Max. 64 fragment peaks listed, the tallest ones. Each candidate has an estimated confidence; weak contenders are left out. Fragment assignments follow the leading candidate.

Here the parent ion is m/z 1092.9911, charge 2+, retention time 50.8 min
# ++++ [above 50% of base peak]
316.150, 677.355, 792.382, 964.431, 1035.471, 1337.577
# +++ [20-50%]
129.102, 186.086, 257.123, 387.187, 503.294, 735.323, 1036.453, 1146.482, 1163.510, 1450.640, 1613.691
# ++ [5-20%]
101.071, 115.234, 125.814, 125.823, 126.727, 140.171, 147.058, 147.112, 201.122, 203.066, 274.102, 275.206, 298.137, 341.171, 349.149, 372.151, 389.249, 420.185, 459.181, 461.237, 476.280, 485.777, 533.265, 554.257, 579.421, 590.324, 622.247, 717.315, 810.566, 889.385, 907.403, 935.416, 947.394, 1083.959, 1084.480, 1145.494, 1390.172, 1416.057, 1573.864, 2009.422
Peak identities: y1 +K (147.112), y2 +K (275.206), y3 +N (389.249), y4 +S (476.280), y5 +N (590.324), y6 +S (677.355), y7 +D (792.382), y8 +D (907.403), y9 +G (964.431), y10 +A (1035.471), y11 +Q (1163.510), y12 +C(pam) (1337.577), y13 +L (1450.640), y14 +Y (1613.691), y17^2 +AGQ (935.416), y19^2 +SD (1036.453), b2 +LS (201.122), b3 +D (316.150), b4 +A (387.187), b7 +GQY (735.323), y1-H2O (129.102), y8-H2O (889.385), y9-NH3 (947.394), y11-NH3 (1146.482), b3-H2O (298.137), b6-H2O (554.257), b7-H2O (717.315), precursor-NH3^2 (1084.480), internal GQ (186.086), internal SD (203.066), internal AGQ (257.123), internal SDA (274.102), internal GQY (349.149), internal DAGQ (372.151), internal AGQY (420.185), imm. Q (101.071)
Interpretation: LSDAGQYLC(pam)QAGDDSNSNKK (confidence 90%)
Modifications: propionamide on C9; Chemical formula: C88H141N27O36S; Monoisotopic mass: 2183.9753 Da; Mass error: -3.5 ppm; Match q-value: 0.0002; Protein match: Polymeric immunoglobulin receptor (PIGR, P01833); Taxon: Homo sapiens; Neutral mass: 2183.968 Da

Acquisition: Species listed for the study: Mycobacterium tuberculosis and Homo sapiens. Proteins digested by filter-aided sample preparation (FASP) with trypsin; shotgun LC-MS/MS on an Ultimate 3000 nano-LC coupled to a Q Exactive mass spectrometer, data-dependent acquisition. Sample details: extract: FASP tryptic digest. Cleaved with trypsin. Fragmentation by HCD; spectra measured on Q Exactive.